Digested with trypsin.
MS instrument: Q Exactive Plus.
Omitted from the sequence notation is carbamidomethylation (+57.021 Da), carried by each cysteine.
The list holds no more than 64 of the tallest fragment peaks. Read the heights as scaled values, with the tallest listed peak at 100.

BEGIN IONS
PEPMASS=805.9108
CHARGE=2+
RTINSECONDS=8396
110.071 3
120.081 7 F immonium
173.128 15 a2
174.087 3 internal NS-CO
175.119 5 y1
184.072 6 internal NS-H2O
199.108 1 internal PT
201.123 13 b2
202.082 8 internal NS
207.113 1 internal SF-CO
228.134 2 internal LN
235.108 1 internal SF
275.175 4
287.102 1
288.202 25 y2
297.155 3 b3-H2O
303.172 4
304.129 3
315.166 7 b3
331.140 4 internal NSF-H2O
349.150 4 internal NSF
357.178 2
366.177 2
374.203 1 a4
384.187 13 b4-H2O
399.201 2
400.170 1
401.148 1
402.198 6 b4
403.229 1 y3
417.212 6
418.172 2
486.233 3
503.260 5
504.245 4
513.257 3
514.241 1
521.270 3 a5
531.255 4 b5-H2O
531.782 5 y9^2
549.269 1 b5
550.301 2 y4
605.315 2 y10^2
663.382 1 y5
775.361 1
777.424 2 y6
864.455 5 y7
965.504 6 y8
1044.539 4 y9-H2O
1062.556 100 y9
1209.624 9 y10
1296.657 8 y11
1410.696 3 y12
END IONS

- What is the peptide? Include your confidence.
    SLNSFPTSNIFDLR, probability 0.99

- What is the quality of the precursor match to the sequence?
  That is an error of -1.8 ppm, since the calculated m/z is 805.9123.

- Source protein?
  Uncharacterized protein (110678777, A0A6I8U4P4), residues 741 to 754.

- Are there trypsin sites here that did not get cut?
  No, none.